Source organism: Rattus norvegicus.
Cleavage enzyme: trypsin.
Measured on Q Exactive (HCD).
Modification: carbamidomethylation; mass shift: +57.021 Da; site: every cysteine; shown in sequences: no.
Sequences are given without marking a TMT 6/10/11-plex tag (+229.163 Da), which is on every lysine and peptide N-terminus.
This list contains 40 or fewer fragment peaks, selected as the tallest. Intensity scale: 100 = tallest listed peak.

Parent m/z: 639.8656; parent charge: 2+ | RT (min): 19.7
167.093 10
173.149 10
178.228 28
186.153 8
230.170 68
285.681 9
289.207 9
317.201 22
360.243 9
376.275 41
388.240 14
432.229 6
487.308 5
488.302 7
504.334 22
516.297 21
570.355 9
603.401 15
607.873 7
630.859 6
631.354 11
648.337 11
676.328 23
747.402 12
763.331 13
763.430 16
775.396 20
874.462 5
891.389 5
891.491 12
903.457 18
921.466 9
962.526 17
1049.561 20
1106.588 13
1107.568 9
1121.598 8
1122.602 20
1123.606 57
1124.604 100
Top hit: SAQCVQK
Est. probability: 99%
PTMs: only the fixed ones; Chemical formula: C48[13C]8H97N13[15N]2O16S; Precursor error: -0.1 ppm; Share of listed intensity explained: 53%; Observed mass: 1277.717 Da; Order taken from the database: none
Annotation:
167.093 10 none
173.149 10 none
178.228 28 none
186.153 8 none
230.170 68 tag ion
285.681 9 none
289.207 9 a1
317.201 22 b1
360.243 9 a2
376.275 41 y1
388.240 14 b2
432.229 6 none
487.308 5 y2-NH3
488.302 7 a3
504.334 22 y2
516.297 21 b3
570.355 9 none
603.401 15 y3
607.873 7 none
630.859 6 precursor-H2O^2
631.354 11 precursor-NH3^2
648.337 11 a4
676.328 23 b4
747.402 12 a5
763.331 13 none
763.430 16 y4
775.396 20 b5
874.462 5 y5-NH3
891.389 5 none
891.491 12 y5
903.457 18 b6
921.466 9 none
962.526 17 y6
1049.561 20 none
1106.588 13 none
1107.568 9 none
1121.598 8 none
1122.602 20 none
1123.606 57 none
1124.604 100 none